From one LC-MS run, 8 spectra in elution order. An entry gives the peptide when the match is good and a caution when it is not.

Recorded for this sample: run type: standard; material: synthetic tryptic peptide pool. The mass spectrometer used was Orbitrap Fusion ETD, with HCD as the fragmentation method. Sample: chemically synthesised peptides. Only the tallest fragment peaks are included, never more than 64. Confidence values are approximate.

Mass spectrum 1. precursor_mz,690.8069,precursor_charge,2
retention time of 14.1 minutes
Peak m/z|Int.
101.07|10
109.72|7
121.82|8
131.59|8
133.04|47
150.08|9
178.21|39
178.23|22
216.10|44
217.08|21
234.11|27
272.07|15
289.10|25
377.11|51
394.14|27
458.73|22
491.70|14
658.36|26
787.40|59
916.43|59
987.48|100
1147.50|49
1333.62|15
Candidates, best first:
#1 KQNSSIEEAC(+57.02)QS, probability 90%
Matched intensity: 80% | Backbone bonds with an ion: 5 of 11 | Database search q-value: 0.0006 | Cleavage: one end was not made by the enzyme
Ions assigned:
- Q immonium, 101.07
- C(cam) immonium, 133.04
- y2-18, 216.10
- y2-17, 217.08
- y2, 234.11
- int C(+57.02)Q, 289.10
- y3-17, 377.11
- y3, 394.14
- b8^2, 458.73
- b6, 658.36
- b7, 787.40
- b8, 916.43
- b9, 987.48
- b10, 1147.50

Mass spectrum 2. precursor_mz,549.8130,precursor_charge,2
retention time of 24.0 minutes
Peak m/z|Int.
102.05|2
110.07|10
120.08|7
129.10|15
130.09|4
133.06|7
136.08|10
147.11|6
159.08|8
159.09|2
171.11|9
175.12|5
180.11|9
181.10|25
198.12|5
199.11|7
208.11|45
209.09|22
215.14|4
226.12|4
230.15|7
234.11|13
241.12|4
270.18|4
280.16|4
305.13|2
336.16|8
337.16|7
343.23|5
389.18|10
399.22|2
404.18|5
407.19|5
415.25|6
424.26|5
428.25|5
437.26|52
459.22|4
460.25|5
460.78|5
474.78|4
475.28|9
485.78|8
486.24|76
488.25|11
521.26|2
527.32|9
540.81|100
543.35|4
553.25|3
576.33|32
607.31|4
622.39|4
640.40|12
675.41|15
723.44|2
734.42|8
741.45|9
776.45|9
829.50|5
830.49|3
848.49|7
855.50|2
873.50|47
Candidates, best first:
#1 QPPTVTKITGG, probability 99%
Matched intensity: 66% | Backbone bonds with an ion: 8 of 10 | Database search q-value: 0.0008 | Cleavage: one end was not made by the enzyme
Ions assigned:
- y2, 133.06
- int TG, 159.08
- int PT-28, 171.11
- int PT-18, 181.10
- a2, 198.12
- int PT, 199.11
- b2-18, 208.11
- b2-17, 209.09
- int IT, 215.14
- b2, 226.12
- int TK, 230.15
- y3, 234.11
- int TKI, 343.23
- int PTVT, 399.22
- b4-17, 407.19
- b8-18^2, 424.26
- y9-18^2, 428.25
- y9^2, 437.26
- b9-18^2, 474.78
- y5, 475.28
- y10^2, 485.78
- int PTVTK, 527.32
- prec-18^2, 540.81
- y6, 576.33
- b6-17, 607.31
- int PTVTKI, 640.40
- y7, 675.41
- b7-18, 734.42
- y8, 776.45
- b8-17, 848.49
- y9-18, 855.50
- y9, 873.50

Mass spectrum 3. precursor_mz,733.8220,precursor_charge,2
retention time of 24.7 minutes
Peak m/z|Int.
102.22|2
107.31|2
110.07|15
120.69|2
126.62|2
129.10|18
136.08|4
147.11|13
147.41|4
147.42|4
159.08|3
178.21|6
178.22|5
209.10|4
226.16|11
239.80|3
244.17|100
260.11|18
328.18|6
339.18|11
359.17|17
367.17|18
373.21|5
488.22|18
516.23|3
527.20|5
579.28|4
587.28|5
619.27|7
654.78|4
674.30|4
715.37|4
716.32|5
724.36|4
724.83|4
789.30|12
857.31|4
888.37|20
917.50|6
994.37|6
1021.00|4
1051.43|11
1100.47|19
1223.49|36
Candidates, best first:
#1 SAAHC(+57.02)FDVYGDPK, probability 99%
Matched intensity: 69% | Backbone bonds with an ion: 9 of 12 | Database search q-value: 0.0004 | Cleavage: one end was not made by the enzyme
Ions assigned:
- H immonium, 110.07
- y1-18, 129.10
- Y immonium, 136.08
- y1, 147.11
- b2, 159.08
- int AH, 209.10
- y2-18, 226.16
- y2, 244.17
- a4, 339.18
- b4, 367.17
- b5, 527.20
- y5, 579.28
- y10^2, 619.27
- y11^2, 654.78
- prec-18^2, 724.83
- b7, 789.30
- b8, 888.37
- b9, 1051.43
- y9, 1100.47
- b11, 1223.49

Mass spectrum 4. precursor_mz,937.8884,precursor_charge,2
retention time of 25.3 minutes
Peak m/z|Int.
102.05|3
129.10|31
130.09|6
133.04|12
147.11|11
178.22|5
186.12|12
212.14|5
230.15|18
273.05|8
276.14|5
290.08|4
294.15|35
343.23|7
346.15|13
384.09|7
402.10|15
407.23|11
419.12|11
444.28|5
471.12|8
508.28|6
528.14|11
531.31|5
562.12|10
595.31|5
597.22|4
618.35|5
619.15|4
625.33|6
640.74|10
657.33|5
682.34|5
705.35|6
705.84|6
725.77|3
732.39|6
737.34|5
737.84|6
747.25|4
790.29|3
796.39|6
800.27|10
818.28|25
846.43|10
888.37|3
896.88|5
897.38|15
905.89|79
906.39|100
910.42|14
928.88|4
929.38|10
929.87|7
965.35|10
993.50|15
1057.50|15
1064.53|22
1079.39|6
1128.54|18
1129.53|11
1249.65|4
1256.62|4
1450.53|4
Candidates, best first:
#1 C(+39.99)EEC(+57.02)GKAFNNSSTLM(+15.99)K, probability 75%
Ions assigned:
- E immonium, 102.05
- y1-18, 129.10
- y1-17, 130.09
- C(cam) immonium, 133.04
- y1, 147.11
- y2-64, 230.15
- b2, 273.05
- y2-18, 276.14
- y2, 294.15
- y3-64, 343.23
- int C(+57.02)GK, 346.15
- b3-18, 384.09
- b3, 402.10
- y3, 407.23
- int EEC(+57.02), 419.12
- y4-64, 444.28
- y4, 508.28
- y5-64, 531.31
- b4, 562.12
- y5, 595.31
- b10^2, 597.22
- y6-64, 618.35
- b5, 619.15
- y12-64^2, 625.33
- b11^2, 640.74
- y12^2, 657.33
- y6, 682.34
- y13-64^2, 705.35
- b13-18^2, 725.77
- y7-64, 732.39
- y13^2, 737.34
- y13^2+i, 737.84
- b6, 747.25
- a7, 790.29
- y7, 796.39
- b7-18, 800.27
- b7, 818.28
- y8-64, 846.43
- prec-64^2, 905.89
- prec-64^2+i, 906.39
- y8, 910.42
- prec-18^2, 928.88
- prec-17^2, 929.38
- prec-17^2+i, 929.87
- b8, 965.35
- y9-64, 993.50
- y9, 1057.50
- y10-64, 1064.53
- b9, 1079.39
- y10, 1128.54
- y10+i, 1129.53
- y12-64, 1249.65
- y11, 1256.62
- b13-18, 1450.53

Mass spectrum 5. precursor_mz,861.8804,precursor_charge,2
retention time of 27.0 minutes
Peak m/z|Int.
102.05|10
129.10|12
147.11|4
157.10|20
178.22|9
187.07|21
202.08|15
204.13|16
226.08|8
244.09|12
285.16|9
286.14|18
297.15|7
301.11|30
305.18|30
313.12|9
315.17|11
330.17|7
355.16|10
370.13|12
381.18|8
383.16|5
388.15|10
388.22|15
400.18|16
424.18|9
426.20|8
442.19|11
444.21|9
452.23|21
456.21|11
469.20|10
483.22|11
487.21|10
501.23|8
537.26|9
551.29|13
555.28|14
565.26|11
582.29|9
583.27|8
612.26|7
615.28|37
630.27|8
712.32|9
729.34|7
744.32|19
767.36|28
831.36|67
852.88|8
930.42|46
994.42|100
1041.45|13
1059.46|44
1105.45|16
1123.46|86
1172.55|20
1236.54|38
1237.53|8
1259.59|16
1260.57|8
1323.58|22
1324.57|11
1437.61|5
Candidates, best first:
#1 VGENSLEYSEYM(+15.99)TGK, probability 99%
Matched intensity: 81% | Backbone bonds with an ion: 12 of 14 | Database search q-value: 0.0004 | Cleavage: one end was not made by the enzyme
Ions assigned:
- E immonium, 102.05
- a2, 129.10
- y1, 147.11
- b2, 157.10
- int GE, 187.07
- int NS, 202.08
- y2, 204.13
- int EN-18, 226.08
- int EN, 244.09
- b3, 286.14
- int NSL-18, 297.15
- int GEN, 301.11
- y3, 305.18
- int NSL, 315.17
- int SLE, 330.17
- b4-17, 383.16
- int GENS, 388.15
- y4-64, 388.22
- b4, 400.18
- int ENSL, 444.21
- b5-18, 469.20
- b5, 487.21
- y5-64, 551.29
- b6-18, 582.29
- b6-17, 583.27
- y5, 615.28
- b7-17, 712.32
- b7, 729.34
- y6, 744.32
- y7-64, 767.36
- y7, 831.36
- y8-64, 930.42
- y8, 994.42
- y9-64, 1059.46
- y9-18, 1105.45
- y9, 1123.46
- y10-64, 1172.55
- y10, 1236.54
- y10+i, 1237.53
- y11-64, 1259.59
- y11, 1323.58
- y11+i, 1324.57
- y12, 1437.61

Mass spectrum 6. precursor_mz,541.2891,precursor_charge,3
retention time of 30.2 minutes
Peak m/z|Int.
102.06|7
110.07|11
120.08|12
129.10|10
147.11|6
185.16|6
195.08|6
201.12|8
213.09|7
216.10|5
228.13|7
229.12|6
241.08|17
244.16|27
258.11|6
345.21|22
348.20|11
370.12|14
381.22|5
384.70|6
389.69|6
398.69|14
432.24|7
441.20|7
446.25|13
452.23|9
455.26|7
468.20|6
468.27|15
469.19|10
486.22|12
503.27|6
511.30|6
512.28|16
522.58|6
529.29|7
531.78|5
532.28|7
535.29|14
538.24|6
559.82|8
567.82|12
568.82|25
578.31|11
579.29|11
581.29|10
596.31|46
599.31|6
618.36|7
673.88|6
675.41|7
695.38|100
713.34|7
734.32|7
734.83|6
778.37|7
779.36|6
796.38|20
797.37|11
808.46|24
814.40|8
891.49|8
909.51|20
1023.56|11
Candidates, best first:
#1 QEEVINTLVQSHPK, probability 99%
Matched intensity: 73% | Backbone bonds with an ion: 11 of 13 | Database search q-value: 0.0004 | Cleavage: one end was not made by the enzyme
Ions assigned:
- E immonium, 102.06
- H immonium, 110.07
- y1-18, 129.10
- y1, 147.11
- int EV-28, 201.12
- int NT, 216.10
- int IN, 228.13
- int EV, 229.12
- b2-17, 241.08
- y2, 244.16
- b2, 258.11
- y6^2, 348.20
- b3-17, 370.12
- y3, 381.22
- int VQSH, 452.23
- y8^2, 455.26
- b4-18, 468.20
- b4-17, 469.19
- b4, 486.22
- y9-18^2, 503.27
- y9^2, 512.28
- prec-18^3, 535.29
- y10-18^2, 559.82
- y10^2, 568.82
- y5-18, 578.31
- y5-17, 579.29
- b5-18, 581.29
- y5, 596.31
- b5, 599.31
- y11^2, 618.36
- y12-18^2, 673.88
- y6, 695.38
- b6, 713.34
- b7-18, 796.38
- b7-17, 797.37
- y7, 808.46
- b7, 814.40
- y8-18, 891.49
- y8, 909.51
- y9, 1023.56

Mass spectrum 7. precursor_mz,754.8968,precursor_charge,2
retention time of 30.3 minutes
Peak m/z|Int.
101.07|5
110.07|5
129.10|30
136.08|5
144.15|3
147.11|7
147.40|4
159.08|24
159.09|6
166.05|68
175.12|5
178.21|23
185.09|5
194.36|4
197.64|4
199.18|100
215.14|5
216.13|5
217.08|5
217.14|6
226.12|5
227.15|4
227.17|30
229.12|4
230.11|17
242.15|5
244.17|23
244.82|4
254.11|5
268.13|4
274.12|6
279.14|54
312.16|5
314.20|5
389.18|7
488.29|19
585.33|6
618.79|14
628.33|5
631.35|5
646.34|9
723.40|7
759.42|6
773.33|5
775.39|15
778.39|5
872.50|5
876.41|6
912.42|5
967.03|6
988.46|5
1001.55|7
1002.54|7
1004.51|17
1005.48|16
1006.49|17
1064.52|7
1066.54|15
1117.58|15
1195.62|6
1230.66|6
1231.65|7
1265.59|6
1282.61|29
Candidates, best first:
#1 IISETSKIETQIM(+15.99), probability 99%
Matched intensity: 51% | Backbone bonds with an ion: 8 of 12 | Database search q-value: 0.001 | Cleavage: one end was not made by the enzyme
Ions assigned:
- Q immonium, 101.07
- y1, 166.05
- a2, 199.18
- y2-64, 215.14
- int SK, 216.13
- int SE, 217.08
- b2, 227.17
- int TQ, 230.11
- int QI, 242.15
- y2, 279.14
- b3, 314.20
- y3-18, 389.18
- b7, 759.42
- b8, 872.50
- b9, 1001.55
- y9-64, 1002.54
- y9, 1066.54
- b11, 1230.66
- b11+i, 1231.65
- y11-17, 1265.59
- y11, 1282.61

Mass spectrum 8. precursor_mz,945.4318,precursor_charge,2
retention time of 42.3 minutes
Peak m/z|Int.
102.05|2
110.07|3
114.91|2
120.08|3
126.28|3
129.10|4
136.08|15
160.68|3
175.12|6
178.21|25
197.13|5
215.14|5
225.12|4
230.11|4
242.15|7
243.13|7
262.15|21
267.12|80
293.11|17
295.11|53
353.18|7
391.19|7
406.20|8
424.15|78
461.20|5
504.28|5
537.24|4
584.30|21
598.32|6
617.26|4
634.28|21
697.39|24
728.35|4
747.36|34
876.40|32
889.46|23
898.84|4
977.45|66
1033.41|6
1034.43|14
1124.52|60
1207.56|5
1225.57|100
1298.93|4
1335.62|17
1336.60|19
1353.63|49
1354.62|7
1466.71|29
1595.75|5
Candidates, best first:
#1 MYELQTFTELNEESR, probability 99%
Matched intensity: 82% | Backbone bonds with an ion: 12 of 14 | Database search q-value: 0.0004 | Cleavage: one end was not made by the enzyme
Ions assigned:
- E immonium, 102.05
- F immonium, 120.08
- Y immonium, 136.08
- y1, 175.12
- int EL-28, 215.14
- int EL-18, 225.12
- int QT, 230.11
- int LQ, 242.15
- int EL, 243.13
- y2, 262.15
- a2, 267.12
- int YE, 293.11
- b2, 295.11
- y3, 391.19
- int YEL, 406.20
- b3, 424.15
- b4, 537.24
- y5-17, 617.26
- y5, 634.28
- y6, 747.36
- y7, 876.40
- y8, 977.45
- y9, 1124.52
- y10-18, 1207.56
- y10, 1225.57
- y11-18, 1335.62
- y11-17, 1336.60
- y11, 1353.63
- y11+i, 1354.62
- y12, 1466.71
- y13, 1595.75